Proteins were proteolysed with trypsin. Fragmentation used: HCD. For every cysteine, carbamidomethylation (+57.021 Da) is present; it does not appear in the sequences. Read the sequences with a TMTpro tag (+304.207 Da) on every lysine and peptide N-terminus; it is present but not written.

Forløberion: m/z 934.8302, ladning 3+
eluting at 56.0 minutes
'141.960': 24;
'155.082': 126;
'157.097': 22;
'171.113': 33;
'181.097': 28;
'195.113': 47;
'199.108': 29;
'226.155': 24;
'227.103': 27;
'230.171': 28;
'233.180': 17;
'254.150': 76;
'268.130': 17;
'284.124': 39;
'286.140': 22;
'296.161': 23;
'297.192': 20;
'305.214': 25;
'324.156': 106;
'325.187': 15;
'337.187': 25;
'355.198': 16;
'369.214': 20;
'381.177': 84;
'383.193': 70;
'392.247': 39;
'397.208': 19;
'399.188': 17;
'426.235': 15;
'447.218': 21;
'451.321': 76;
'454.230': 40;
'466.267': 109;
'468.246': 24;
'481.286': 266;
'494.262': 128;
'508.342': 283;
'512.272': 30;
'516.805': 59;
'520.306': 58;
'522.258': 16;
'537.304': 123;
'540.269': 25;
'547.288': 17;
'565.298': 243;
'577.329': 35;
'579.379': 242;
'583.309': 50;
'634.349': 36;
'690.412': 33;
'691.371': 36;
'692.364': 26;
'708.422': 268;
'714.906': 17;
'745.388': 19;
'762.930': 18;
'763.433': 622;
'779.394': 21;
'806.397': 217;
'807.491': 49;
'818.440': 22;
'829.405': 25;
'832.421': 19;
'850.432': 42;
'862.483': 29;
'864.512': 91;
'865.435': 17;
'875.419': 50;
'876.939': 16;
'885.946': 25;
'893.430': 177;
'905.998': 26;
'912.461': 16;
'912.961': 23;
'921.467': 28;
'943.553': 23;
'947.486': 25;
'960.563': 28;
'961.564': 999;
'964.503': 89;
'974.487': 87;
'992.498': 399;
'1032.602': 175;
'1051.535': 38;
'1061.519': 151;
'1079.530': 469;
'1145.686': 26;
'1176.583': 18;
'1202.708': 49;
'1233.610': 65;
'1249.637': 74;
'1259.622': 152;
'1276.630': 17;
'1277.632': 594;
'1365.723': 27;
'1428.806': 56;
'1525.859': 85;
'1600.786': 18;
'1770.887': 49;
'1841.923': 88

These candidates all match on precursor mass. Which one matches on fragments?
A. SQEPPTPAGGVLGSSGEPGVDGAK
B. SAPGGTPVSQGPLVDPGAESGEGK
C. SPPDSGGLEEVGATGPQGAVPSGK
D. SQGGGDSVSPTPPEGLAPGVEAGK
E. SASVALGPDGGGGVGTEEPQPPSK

D fits best.

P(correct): 99%
Assigned peaks:
155.08	int PG
157.10	int GV
171.11	int GL
181.10	int PT-18
195.11	int PP
199.11	int PT
227.10	int PE
254.15	int PGV
268.13	int SPT-18
284.12	int PEG
286.14	int SPT
296.16	int PTP
305.21	whole tag
324.16	int PPE
325.19	int APGV
381.18	int PPEG
383.19	int SPTP
392.25	b1
397.21	int PEGL
451.32	y1
454.23	int PGVEA
468.25	int PEGLA
481.29	y7^2
494.26	int PPEGL
508.34	y2
516.81	y8^2
520.31	b2
522.26	int PTPPE
565.30	int PPEGLA
577.33	b3
579.38	y3
634.35	b4
690.41	y4-18
691.37	b5
708.42	y4
714.91	y12^2
763.43	y13^2
806.40	b6
807.49	y5
862.48	y15^2
864.51	y6
865.44	a7
875.42	b7-18
893.43	b7
906.00	y16^2
943.55	y7-18
961.56	y7
964.50	a8
974.49	b8-18
992.50	b8
1032.60	y8
1051.54	a9
1061.52	b9-18
1079.53	b9
1145.69	y9
1176.58	b10
1202.71	y10
1249.64	a11
1259.62	b11-18
1277.63	b11
1428.81	y12
1525.86	y13
1600.79	b14
1770.89	b16
1841.92	b17